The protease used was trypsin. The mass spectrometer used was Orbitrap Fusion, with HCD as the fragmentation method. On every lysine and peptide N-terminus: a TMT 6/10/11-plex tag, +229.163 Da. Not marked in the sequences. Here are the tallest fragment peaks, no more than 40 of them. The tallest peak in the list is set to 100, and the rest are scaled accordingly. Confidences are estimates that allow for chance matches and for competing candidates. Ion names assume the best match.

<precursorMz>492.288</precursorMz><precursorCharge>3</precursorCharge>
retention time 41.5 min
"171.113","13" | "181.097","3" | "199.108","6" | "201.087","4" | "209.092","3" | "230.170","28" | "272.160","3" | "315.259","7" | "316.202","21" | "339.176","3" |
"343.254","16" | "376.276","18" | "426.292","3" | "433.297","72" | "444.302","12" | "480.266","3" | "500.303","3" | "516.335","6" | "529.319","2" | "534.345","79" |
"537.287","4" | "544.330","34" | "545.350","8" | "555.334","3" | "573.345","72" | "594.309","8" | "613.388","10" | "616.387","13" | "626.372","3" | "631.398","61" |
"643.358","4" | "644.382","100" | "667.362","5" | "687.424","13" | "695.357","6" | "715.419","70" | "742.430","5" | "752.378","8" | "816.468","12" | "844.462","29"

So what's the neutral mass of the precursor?
The m/z less the proton mass (1.00728), all multiplied by 3, is 1473.842 Da.

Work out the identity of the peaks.
376.276 [y1], 433.297 [y2], 534.345 [y3], 631.398 [y4], 316.202 [y4(2+)], 343.254 [b1], 444.302 [b2], 573.345 [b3], 644.382 [b4], 715.419 [b5], 844.462 [b6], 516.335 [y3-18], 613.388 [y4-18], 742.430 [y5-18], 426.292 [b2-18], 555.334 [b3-18], 626.372 [b4-18], 315.259 [a1], 545.350 [a3], 616.387 [a4], 687.424 [a5], 816.468 [a6], 171.113 [int PT-28], 181.097 [int PT-18], 199.108 [int PT], 201.087 [int EA], 230.170 [intact tag]

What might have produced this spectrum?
{"LTEAAEPTGK": "firm"}

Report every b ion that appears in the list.
b1, b2, b3, b4, b5 and b6.

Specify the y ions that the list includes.
y1, y2, y3 and y4.